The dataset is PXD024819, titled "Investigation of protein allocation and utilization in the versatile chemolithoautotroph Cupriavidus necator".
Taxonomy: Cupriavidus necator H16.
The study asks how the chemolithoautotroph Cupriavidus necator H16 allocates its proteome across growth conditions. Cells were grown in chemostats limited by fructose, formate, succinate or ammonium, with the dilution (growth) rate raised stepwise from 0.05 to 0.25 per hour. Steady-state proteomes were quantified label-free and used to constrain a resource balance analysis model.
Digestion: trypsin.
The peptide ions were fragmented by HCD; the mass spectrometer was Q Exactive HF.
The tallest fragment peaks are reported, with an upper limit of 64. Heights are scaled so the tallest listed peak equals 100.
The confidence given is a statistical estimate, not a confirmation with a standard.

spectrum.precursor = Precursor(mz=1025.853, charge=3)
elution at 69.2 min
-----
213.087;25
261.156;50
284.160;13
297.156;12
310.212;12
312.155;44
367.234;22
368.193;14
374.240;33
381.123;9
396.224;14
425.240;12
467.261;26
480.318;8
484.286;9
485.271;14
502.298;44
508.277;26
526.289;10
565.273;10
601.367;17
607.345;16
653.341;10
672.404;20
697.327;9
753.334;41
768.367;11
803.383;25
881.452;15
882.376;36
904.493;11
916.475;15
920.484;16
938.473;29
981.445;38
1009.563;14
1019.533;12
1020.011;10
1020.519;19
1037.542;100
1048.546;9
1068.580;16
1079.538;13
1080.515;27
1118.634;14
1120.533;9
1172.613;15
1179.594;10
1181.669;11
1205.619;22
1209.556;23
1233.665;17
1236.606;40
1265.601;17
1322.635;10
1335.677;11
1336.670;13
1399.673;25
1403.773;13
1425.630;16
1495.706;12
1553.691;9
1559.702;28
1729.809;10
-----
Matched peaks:
1037.54  b10
261.16  y3
502.30  y5
1236.61  y12
374.24  y4
938.47  b9
1559.70  y14
467.26  b5
1399.67  y13
367.23  internal LGVP
672.40  y7
1020.52  b10-NH3
601.37  y6
1233.67  b12
920.48  y9
1172.61  y12-CH4SO
881.45  b8
485.27  y5-NH3
396.22  internal PQAV
368.19  b4
1403.77  b14
1336.67  y13-CH4SO iso1
1495.71  y14-CH4SO
310.21  internal PVL
297.16  b3
1019.53  b10-H2O
1335.68  y13-CH4SO
768.37  b7
1020.01  y19++
1729.81  y16
653.34  b6
1179.59  y11
697.33  internal PQAVWD
1048.55  y10
381.12  internal C[+57.0215]YG
480.32  internal PVLGI
Candidate sequences:
1. APQAVWDLGVPVLGIC[+57.0215]YGMQTM[+15.9949]AVQLGGK (highly likely, 95%)
Modified residues: carbamidomethylation on C16 and oxidation on M22; Elemental formula: C137H219N35O39S3; Matched intensity: 58%; Backbone bonds with an ion: 22 of 28; Neutral mass: 3074.537 Da; Residues the ladder does not order: A1-Q3, P11-V12, T21-M22, G27-K29